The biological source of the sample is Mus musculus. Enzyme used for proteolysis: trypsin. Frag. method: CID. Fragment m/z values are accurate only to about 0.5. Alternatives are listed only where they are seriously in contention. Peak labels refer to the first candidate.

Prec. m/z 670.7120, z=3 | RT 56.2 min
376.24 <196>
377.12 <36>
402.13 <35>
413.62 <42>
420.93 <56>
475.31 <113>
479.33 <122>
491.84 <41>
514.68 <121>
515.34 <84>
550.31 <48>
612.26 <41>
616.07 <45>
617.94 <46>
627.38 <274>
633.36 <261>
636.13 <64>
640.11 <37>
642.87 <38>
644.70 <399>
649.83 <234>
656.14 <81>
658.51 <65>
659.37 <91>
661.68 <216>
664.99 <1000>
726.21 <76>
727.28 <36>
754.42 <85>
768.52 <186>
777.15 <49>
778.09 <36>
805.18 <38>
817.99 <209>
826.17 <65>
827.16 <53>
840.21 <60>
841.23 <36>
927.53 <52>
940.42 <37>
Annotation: y1+ at 376.24; y2+ at 475.31; y3+ at 612.26; y5+ at 726.21; y8++ at 491.84; y11++ at 649.83; b2+ at 402.13; b7++ at 479.33; b8++ at 514.68; b9++ at 550.31; b11++ at 642.87; b14++ at 768.52; b15++ at 817.99; prec-H2O+++ at 664.99; y1+ M+1 at 377.12; y5+ M+1 at 727.28
Call: [TMT6plex]-GDITPLMAAANGGHVK[TMT6plex] 0.99
Modifications: a TMT 6/10/11-plex tag on the N-terminus and a TMT 6/10/11-plex tag on K16
Calculated monoisotopic mass: 2009.1134 Da
Mass error: +0.4 ppm
Matched intensity: 53%
Measured neutral mass: 2009.114 Da